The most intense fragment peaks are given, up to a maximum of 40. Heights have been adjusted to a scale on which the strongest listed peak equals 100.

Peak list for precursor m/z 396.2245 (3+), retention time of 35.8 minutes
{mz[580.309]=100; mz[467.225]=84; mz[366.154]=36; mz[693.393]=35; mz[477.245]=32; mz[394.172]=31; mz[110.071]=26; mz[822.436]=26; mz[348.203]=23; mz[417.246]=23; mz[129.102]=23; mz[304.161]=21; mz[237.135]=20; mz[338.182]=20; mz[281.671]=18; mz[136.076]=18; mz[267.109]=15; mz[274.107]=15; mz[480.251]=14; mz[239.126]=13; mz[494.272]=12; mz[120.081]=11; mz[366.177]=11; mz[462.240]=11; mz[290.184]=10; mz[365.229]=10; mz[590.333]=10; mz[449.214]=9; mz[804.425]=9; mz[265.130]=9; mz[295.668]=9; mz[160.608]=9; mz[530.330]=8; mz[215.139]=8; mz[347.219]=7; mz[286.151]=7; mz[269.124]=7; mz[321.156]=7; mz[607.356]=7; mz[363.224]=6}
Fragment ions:
y2 338.182
y3 467.225
y4 580.309
y5 693.393
y6 822.436
y7 2+ 480.251
b3 365.229
b4 494.272
b5 607.356
y2-NH3 321.156
y3-H2O 449.214
y6-H2O 804.425
b3-H2O 347.219
b3-NH3 348.203
b4-NH3 477.245
b4-NH3 2+ 239.126
b5-NH3 590.333
b5-NH3 2+ 295.668
int(VH) 237.135
int(HE) 267.109
int(ER) 286.151
int(VHE) 366.177
Imm-H 110.071
Imm-Y 136.076
Proposed peptide: KVHELIERY (0.99)
Formula: C54H87N15O15; Theoretical neutral mass: 1185.6506 Da; Matched intensity: 68%; Cleavages seen: 6 of 8; Protein match: Apolipoprotein B-100 (APOB, P04114); Species: Homo sapiens

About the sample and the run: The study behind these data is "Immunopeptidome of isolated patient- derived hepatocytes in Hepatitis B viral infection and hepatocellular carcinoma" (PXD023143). The sample was sourced from Homo sapiens. The peptides were analyzed without enzymatic digestion. Peptides were fragmented with HCD and the spectra were recorded on Orbitrap Fusion Lumos.